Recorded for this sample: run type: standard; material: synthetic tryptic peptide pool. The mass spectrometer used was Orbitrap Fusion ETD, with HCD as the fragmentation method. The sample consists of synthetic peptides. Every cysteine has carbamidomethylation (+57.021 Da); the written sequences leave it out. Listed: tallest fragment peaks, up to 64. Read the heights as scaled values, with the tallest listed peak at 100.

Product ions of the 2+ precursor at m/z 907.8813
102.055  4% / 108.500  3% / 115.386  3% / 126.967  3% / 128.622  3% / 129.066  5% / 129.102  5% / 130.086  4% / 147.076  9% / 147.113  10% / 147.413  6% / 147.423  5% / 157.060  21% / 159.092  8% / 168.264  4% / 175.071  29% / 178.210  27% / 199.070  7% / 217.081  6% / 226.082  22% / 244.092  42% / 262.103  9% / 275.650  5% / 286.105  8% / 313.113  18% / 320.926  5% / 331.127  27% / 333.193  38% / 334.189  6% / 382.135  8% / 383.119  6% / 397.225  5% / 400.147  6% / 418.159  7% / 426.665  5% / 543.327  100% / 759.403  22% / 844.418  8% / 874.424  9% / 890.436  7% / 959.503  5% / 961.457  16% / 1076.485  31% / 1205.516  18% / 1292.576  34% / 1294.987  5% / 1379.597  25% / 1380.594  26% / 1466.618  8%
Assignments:
m/z 102.06: E immonium
m/z 129.10: y1-H2O
m/z 130.09: y1-NH3
m/z 147.08: a2
m/z 147.11: y1
m/z 157.06: b2-H2O
m/z 159.09: W immonium
m/z 175.07: b2
m/z 199.07: int(SE-H2O)
m/z 217.08: int(SE)
m/z 244.09: b3-H2O
m/z 262.10: b3
m/z 331.13: b4-H2O
m/z 333.19: y2
m/z 397.23: int(PLW)
m/z 418.16: b5-H2O
m/z 543.33: y4
m/z 759.40: y6
m/z 874.42: y7
m/z 961.46: y8
m/z 1076.49: y9
m/z 1205.52: y10
m/z 1292.58: y11
m/z 1379.60: y12
m/z 1380.59: y12 iso1
m/z 1466.62: y13
Suggested sequence: SSSSSSSEDSDSEPLWK
Reliability: 0.99
Modified residues: none
Formula: C73H111N19O35
Error: -0.5 ppm
Explained intensity: 75%
Bonds covered: 13 of 16
Residues the ladder does not order: S12-E13, P14-L15